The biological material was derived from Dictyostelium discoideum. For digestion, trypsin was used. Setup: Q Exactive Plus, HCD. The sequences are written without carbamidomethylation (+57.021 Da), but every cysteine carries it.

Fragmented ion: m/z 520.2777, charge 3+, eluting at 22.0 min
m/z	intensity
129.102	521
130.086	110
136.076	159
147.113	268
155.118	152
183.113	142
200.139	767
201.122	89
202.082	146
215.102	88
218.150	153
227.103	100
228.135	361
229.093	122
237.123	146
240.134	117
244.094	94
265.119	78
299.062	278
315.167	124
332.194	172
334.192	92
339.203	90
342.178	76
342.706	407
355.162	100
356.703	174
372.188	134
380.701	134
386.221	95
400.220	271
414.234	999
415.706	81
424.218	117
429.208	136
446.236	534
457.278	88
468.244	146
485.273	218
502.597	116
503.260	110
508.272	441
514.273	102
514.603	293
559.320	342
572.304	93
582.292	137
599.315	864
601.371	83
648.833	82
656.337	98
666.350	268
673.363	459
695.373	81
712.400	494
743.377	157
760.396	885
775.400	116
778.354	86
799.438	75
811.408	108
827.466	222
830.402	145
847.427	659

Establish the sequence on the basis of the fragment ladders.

The precursor sits at m/z 520.2777 with charge 3+, so the neutral mass is 1557.811 Da.

y ions read from the C-terminal end; the starting point is water plus a proton (19.018):
y1 147.113: +128.095 = K
y2 218.150: +71.037 = A
y3 332.194: +114.044 = N
y4 446.236: +114.042 = N
y5 559.320: +113.084 = L/I
y6 673.363: +114.043 = N
y7 760.396: +87.033 = S
y8 847.427: +87.031 = S
Subtract the last y ion from the whole peptide (MH+): 711.39 = an unresolved gap

b ions: N-terminus first, starting mass one proton (1.007):
b2 228.135: +227.128 = a mass that would fit A + R, or L/I + N, or Q + V
b4 485.273: +257.138 = a mass that would fit E + K, or R + T
b5 599.315: +114.042 = N
b6 712.400: +113.085 = L/I
b7 799.438: +87.038 = S

Result: (227.128 Da)(257.138 Da)NLSSNLNNAK, incomplete where a mass is shown. Mass does not tell L from I, so L stands for either.

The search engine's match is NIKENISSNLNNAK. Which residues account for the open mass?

- NI: calculated 227.127, observed 227.128
- KE: calculated 257.138, observed 257.138
Whole peptide: calculated 1557.811 Da, measured 1557.811.

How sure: secure
Annotated peaks: y1 at 147.113, y2 at 218.150, y3 at 332.194, y4 at 446.236, y5 at 559.320, y6 at 673.363, y7 at 760.396, y7^2+ at 380.701, y8 at 847.427, y8^2+ at 424.218, y12^2+ at 666.350, b2 at 228.135, b4 at 485.273, b5 at 599.315, b6 at 712.400, b6^2+ at 356.703, b7 at 799.438, b7^2+ at 400.220, y1-H2O at 129.102, y1-NH3 at 130.086, y2-NH3 at 201.122, y3-NH3 at 315.167, y4-NH3 at 429.208, y6-NH3 at 656.337, y7-NH3^2+ at 372.188, y8-NH3 at 830.402, y8-NH3^2+ at 415.706, b3-NH3 at 339.203, b4-NH3 at 468.244, b5-NH3 at 582.292, b6-NH3 at 695.373, a2 at 200.139, a4 at 457.278, parent-H2O^3+ at 514.273, parent-NH3^3+ at 514.603, SN internal at 202.082, NN internal at 229.093, EN internal at 244.094, NLN internal at 342.178